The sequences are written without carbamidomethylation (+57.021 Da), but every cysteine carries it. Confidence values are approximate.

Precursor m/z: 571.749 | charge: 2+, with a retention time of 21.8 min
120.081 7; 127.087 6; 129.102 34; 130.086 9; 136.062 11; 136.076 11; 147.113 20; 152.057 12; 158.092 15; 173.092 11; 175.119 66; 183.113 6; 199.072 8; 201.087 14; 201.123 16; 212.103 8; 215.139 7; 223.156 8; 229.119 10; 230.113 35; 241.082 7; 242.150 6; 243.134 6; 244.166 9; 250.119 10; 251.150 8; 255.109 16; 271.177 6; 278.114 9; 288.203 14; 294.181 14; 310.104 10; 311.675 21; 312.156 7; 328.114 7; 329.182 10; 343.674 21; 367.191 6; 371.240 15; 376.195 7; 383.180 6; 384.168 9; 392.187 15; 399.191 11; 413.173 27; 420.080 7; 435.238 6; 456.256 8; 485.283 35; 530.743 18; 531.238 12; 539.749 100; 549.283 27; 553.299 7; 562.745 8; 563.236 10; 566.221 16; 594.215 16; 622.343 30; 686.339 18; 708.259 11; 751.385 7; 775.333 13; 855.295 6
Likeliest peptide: (-17.03)-QSEEHNM(+15.99)LR
Confidence: very strong
Chemical formula: C45H71N15O18S
Calculated monoisotopic mass: 1141.4822 Da
Backbone bonds with an ion: 7 of 8
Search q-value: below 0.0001
Protein: Importin-11 (IPO11, Q9UI26)
Residues: 612-620
Protein's organism: Homo sapiens
Neutral mass: 1141.483 Da
What each peak is:
120.081 7 ?; 127.087 6 ?; 129.102 34 ?; 130.086 9 ?; 136.062 11 ?; 136.076 11 ?; 147.113 20 ?; 152.057 12 ?; 158.092 15 y1-NH3; 173.092 11 ?; 175.119 66 y1; 183.113 6 ?; 199.072 8 b2; 201.087 14 ?; 201.123 16 ?; 212.103 8 ?; 215.139 7 ?; 223.156 8 ?; 229.119 10 ?; 230.113 35 ?; 241.082 7 ?; 242.150 6 ?; 243.134 6 ?; 244.166 9 ?; 250.119 10 ?; 251.150 8 ?; 255.109 16 ?; 271.177 6 y2-NH3; 278.114 9 ?; 288.203 14 y2; 294.181 14 ?; 310.104 10 b3-H2O; 311.675 21 y5-CH4SO 2+; 312.156 7 ?; 328.114 7 b3; 329.182 10 ?; 343.674 21 y5 2+; 367.191 6 ?; 371.240 15 y3-CH4SO; 376.195 7 ?; 383.180 6 ?; 384.168 9 ?; 392.187 15 ?; 399.191 11 y6-H2O 2+; 413.173 27 ?; 420.080 7 ?; 435.238 6 y3; 456.256 8 ?; 485.283 35 y4-CH4SO; 530.743 18 ?; 531.238 12 ?; 539.749 100 precursor-CH4SO 2+; 549.283 27 y4; 553.299 7 ?; 562.745 8 precursor-H2O 2+; 563.236 10 precursor-NH3 2+; 566.221 16 a5; 594.215 16 b5; 622.343 30 y5-CH4SO; 686.339 18 y5; 708.259 11 b6; 751.385 7 y6-CH4SO; 775.333 13 ?; 855.295 6 b7

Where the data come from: The material is from Homo sapiens. Sample conditions: strain: MOLM-14; material: cells; genotype: NRAS G12C; extract: multiplexed kinase inhibitor bead enrichment. Cleaved with trypsin. MS instrument: Q Exactive HF | fragmentation: HCD.